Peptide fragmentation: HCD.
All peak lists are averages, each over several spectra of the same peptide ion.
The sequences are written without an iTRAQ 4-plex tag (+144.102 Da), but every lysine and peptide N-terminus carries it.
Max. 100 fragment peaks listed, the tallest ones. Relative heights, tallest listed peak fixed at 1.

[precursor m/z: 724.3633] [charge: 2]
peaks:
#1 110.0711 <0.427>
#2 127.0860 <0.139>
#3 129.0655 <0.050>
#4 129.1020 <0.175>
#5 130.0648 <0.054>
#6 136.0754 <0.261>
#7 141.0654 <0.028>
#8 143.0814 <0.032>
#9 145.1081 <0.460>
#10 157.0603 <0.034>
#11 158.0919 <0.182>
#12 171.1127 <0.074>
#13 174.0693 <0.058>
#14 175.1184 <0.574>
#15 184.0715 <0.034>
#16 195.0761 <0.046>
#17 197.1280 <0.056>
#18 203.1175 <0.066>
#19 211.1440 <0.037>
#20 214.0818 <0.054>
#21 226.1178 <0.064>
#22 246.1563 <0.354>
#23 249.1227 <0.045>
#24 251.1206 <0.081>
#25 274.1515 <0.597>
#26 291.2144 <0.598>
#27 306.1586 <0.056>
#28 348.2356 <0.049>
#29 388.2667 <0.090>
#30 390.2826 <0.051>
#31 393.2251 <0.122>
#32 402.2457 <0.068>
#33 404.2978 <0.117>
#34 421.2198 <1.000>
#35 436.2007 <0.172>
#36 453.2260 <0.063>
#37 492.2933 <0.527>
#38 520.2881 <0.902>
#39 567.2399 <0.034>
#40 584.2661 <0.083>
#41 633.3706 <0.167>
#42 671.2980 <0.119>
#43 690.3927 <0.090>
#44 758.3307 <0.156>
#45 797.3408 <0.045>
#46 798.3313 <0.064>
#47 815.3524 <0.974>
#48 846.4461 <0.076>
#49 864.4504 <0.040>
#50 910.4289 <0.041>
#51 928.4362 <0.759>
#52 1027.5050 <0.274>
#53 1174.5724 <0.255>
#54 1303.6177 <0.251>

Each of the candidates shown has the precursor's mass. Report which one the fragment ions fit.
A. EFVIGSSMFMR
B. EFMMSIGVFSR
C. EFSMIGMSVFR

A - EFVIGSSMFMR. Series b and y, matched ions: 16 for A, 5 for B and 5 for C.

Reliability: almost certain
Labelled peaks: 421.2198 is b2, 815.3524 is y7, 520.2881 is b3, 928.4362 is y8, 274.1515 is b1, 175.1184 is y1, 492.2933 is a3, 145.1081 is whole tag, 246.1563 is a1, 1027.5050 is y9, 1174.5724 is y10, 158.0919 is y1-NH3, 436.2007 is y3-NH3, 633.3706 is b4, 758.3307 is y6, 393.2251 is a2, 671.2980 is y5, 690.3927 is b5, 584.2661 is y4, 846.4461 is b7-H2O, 171.1127 is IG internal, 798.3313 is y7-NH3, 453.2260 is y3, 306.1586 is y2, 797.3408 is y7-H2O, 910.4289 is y8-H2O, 864.4504 is b7, 567.2399 is y4-NH3